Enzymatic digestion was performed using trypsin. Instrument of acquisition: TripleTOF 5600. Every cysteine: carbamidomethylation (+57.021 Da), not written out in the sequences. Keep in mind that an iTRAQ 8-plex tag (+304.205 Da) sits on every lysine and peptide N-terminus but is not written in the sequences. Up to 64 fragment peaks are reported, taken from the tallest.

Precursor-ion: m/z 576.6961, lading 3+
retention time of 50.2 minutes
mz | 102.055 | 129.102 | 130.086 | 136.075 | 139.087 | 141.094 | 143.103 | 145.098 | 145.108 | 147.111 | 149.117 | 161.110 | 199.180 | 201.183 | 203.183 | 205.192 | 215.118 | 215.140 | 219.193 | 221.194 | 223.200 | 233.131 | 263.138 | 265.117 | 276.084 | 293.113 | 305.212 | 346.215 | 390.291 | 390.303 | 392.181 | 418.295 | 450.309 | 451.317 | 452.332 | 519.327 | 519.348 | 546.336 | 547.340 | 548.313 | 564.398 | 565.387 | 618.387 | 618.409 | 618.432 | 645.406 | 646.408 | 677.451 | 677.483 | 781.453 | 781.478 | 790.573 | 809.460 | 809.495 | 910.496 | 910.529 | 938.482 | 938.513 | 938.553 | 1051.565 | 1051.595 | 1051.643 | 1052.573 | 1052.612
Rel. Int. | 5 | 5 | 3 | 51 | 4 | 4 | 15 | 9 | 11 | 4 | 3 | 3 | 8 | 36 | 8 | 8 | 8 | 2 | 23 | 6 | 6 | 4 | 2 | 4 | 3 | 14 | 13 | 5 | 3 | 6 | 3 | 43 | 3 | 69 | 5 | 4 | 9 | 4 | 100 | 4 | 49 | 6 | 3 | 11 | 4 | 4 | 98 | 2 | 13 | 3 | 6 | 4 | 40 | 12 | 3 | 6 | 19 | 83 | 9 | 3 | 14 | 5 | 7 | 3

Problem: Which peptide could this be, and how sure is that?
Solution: LEVYELLLK (near certain, 99%)

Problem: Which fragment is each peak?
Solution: y1 at 451.32 | y2 at 564.40 | y3 at 677.48 | y4 at 790.57 | b1 at 418.30 | b2 at 547.34 | b3 at 646.41 | b4 at 809.46 | b5 at 938.51 | b6 at 1051.60 | a1 at 390.30 | a2 at 519.35 | a3 at 618.41 | a4 at 781.48 | internal VY at 263.14 | internal YE-CO at 265.12 | internal YE at 293.11 | internal EVY at 392.18 | immonium E at 102.06 | immonium Y at 136.08 | tag ion at 305.21

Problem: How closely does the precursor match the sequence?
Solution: The deviation from the calculated m/z of 576.6971 is -1.7 ppm.

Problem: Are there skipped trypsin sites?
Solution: No.

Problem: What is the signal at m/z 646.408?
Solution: Assignment for m/z 646.408: b3, i.e. the first 3 residues (LEV), charge 1+.